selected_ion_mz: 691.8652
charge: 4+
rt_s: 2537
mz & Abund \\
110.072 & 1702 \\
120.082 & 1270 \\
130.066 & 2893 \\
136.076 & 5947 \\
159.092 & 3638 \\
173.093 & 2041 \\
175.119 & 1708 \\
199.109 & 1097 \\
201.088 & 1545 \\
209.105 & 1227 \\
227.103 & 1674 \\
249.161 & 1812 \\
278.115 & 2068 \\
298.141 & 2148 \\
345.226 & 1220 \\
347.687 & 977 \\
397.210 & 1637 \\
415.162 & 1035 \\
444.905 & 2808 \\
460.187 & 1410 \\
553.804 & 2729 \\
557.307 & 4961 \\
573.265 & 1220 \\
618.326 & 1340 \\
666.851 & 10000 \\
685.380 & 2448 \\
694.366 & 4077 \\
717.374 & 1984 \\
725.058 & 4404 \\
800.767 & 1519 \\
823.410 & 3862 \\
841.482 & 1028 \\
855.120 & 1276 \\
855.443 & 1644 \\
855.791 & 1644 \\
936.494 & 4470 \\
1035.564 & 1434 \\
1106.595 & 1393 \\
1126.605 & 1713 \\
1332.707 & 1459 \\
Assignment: (carb)-EKRGYVKAGLWTPEAVIEHPDAVR
Confidence: fairly high
Source protein: S-methylmethionine--homocysteine S-methyltransferase BHMT2 (BHMT2, Q9H2M3); Location: 34-57; Observed mass: 2763.432 Da; Residues the ladder does not order: E1-W11, P20-D21, A22-V23
Annotated peaks:
mz,ion
666.851,y12(2+)
136.076,immonium Y
557.307,y5
936.494,y8
694.366,y6
823.410,y7
159.092,immonium W
444.905,y12(3+)
553.804,y10(2+)
298.141,internal PEA
173.093,internal EA-CO
717.374,y13(2+)
175.119,y1
110.072,immonium H
227.103,internal PE
397.210,internal PEAV
201.088,internal EA
1332.707,y12
1035.564,y9
1106.595,y10
618.326,y11(2+)
345.226,y3
199.109,internal TP
347.687,y6(2+)

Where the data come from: Sample organism: Homo sapiens. These are HCD spectra.